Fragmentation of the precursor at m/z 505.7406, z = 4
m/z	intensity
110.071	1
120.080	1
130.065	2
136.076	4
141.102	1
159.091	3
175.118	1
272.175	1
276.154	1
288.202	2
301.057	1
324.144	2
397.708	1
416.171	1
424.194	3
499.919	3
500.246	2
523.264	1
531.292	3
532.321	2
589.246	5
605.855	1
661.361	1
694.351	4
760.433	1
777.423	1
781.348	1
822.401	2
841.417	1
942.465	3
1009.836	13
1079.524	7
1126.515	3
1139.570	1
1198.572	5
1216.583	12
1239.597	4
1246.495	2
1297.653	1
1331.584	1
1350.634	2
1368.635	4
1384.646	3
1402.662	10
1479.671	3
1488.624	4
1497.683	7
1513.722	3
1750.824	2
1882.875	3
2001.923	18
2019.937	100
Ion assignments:
ion	m/z
y(1)+	175.118
y(4)+	532.321
y(5)+	661.361
y(9)+	1126.515
y(10)+	1239.597
y(11)+	1368.635
y(12)+	1497.683
y(16)+	1882.875
b(4)+	424.194
b(5)+	523.264
b(7)+	781.348
b(11)+	1246.495
b(13)+	1488.624
y(11)-H2O+	1350.634
y(12)-H2O+	1479.671
prec+	2019.937
imm(H)	110.071
Candidates, best first:
- HSQAVEELADQLEQTKR and a calcium ion in place of two protons (+37.947 Da), position not fixed by the fragments (0.90)
Protein: Myosin-9 (Myh9, Q8VDD5) | Protein positions: 1194-1210 | Protein's organism: Mus musculus

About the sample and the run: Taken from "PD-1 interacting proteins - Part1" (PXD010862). The sample derives from Mus musculus. Experimental condition: material: CD4+ effector T cells; extract: Strep-Tactin affinity purification of PD-1 complexes. Protein cleavage by trypsin. Mass spectrometer: Orbitrap Fusion Lumos. Fragment m/z values are singly charged equivalents where a charge could be assigned, and as recorded otherwise.